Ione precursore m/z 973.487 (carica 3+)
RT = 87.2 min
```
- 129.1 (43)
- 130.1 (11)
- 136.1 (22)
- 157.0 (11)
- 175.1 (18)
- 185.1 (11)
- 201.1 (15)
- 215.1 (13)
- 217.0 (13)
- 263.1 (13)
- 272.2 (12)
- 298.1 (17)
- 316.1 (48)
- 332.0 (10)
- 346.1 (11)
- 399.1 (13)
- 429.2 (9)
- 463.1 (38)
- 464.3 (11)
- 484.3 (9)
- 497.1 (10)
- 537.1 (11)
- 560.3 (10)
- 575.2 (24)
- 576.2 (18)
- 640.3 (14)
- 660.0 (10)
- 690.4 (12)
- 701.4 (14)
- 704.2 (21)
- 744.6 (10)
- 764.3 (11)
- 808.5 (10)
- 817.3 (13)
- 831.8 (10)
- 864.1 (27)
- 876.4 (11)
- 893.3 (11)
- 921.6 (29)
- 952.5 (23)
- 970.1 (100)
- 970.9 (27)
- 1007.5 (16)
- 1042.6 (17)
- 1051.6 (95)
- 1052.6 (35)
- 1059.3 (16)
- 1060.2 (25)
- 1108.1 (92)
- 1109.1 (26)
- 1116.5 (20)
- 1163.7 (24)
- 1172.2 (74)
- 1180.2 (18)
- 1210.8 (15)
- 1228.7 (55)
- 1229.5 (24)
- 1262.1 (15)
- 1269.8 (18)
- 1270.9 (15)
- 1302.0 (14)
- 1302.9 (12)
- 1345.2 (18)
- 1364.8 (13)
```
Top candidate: DSLM(ox)LQLYPDAELRESHTIDVLMGR, probability 99%
Mods: oxidation on M4
Molecular formula: C125H204N34O42S2
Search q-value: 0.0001
Residues the ladder does not order: D1-L3, A11-E12, L13-R14, E15-D20, V21-G24
Assigned peaks:
970.1 y17^2
1051.6 y18^2
1108.1 y19^2
1172.2 y20^2
1228.7 y21^2
316.1 b3
463.1 b4
921.6 y16^2
864.1 y15^2
575.2 y5
136.1 immonium Y
704.2 b6
1269.8 b22-18^2
175.1 y1
1042.6 y18-18^2
298.1 b3-18
1059.3 b9-18
1302.0 y22^2
701.4 y18^3
817.3 b7
764.3 y13^2
157.0 y1-18
346.1 y3-17 or y6^2
831.8 b14^2

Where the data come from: The peptides come from proteins digested with trypsin. MS instrument: Orbitrap Fusion | fragmentation: HCD. Fragment m/z values are accurate only to about 0.5.